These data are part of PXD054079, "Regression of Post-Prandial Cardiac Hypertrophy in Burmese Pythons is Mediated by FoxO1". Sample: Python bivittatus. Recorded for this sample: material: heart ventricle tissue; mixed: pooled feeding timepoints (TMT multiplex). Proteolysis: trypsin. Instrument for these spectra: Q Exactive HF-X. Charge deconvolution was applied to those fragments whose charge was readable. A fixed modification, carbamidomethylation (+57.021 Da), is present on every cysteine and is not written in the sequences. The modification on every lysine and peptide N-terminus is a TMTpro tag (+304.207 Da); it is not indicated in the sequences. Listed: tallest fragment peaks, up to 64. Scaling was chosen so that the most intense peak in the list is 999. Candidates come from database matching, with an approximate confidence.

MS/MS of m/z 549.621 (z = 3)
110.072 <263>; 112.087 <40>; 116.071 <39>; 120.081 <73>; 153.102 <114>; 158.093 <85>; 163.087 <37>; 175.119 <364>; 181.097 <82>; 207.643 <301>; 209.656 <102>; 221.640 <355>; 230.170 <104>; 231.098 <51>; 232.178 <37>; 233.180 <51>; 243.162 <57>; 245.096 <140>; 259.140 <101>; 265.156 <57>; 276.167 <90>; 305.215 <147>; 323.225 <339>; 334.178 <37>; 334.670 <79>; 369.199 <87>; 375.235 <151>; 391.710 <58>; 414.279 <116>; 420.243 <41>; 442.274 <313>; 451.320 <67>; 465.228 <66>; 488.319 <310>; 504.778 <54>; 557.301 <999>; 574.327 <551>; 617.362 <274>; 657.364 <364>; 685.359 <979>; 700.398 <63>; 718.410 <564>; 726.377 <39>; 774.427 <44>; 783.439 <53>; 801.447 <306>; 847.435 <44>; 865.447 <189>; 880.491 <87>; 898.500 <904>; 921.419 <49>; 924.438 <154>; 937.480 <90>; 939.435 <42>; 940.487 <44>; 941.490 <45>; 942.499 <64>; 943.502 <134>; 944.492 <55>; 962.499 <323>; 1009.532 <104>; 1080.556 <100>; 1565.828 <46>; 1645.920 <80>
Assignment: HDQPM(+15.99)TEIVTR
Conf.: firm, 99%
Formula: C63[13C]7H116N18[15N]2O23S; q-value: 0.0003; Source protein: E1 ubiquitin-activating enzyme (UBA1, A0A9F5IFX0); Neutral mass: 1645.841 Da; Residues the ladder does not order: none
Interpreted peaks:
557.301 → b2+
685.359 → b3+
898.500 → y8-CH4SO+
718.410 → y6+
175.119 → y1+
657.364 → a3+
221.640 → b1++
962.499 → y8+
442.274 → b1+
488.319 → y4+
801.447 → y7-CH4SO+
617.362 → y5+
110.072 → immonium H
865.447 → y7+
375.235 → y3+
305.215 → intact tag
245.096 → PM(+15.99) internal
414.279 → a1+
259.140 → y2-NH3+
276.167 → y2+
158.093 → y1-NH3+
334.670 → b3-NH3++
465.228 → b5++
700.398 → y6-H2O+
391.710 → b4++
944.492 → y8-H2O+
231.098 → TE internal
847.435 → y7-H2O+
112.087 → immonium R-NH3
334.178 → b3-H2O++